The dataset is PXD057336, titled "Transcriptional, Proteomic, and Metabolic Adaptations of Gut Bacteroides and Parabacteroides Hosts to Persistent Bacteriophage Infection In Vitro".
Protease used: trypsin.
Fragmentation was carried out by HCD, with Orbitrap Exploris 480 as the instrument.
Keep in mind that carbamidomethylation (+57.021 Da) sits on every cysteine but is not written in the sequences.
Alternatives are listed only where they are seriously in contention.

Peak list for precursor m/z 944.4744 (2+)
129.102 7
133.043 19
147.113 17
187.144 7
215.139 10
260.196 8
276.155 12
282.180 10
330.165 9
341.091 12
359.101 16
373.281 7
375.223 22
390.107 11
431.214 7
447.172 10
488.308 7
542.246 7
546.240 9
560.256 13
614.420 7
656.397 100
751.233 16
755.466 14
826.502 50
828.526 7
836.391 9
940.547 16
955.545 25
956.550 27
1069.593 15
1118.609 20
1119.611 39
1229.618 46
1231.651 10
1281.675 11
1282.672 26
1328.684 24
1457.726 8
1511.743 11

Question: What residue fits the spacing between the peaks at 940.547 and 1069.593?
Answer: Here the gap is 129.046, a match for glutamate (E) with its residue mass of 129.043.

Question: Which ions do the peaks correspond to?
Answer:
mz,ion
129.102,y1-H2O
133.043,C(cam) immonium
147.113,y1
187.144,a2
215.139,b2
260.196,y2
330.165,b3
373.281,y3
431.214,b4
447.172,internal TDTE
542.246,b5-H2O
560.256,b5
614.420,y5
826.502,y7
940.547,y8
1069.593,y9
1229.618,y10
1328.684,y11
1457.726,y12

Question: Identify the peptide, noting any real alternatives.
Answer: ITDTEVCENPDLQLLK
Probability: 99%

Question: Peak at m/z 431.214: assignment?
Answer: Ion: b4. m/z: 431.214. Corresponds to the first 4 residues (ITDT), charge 1+.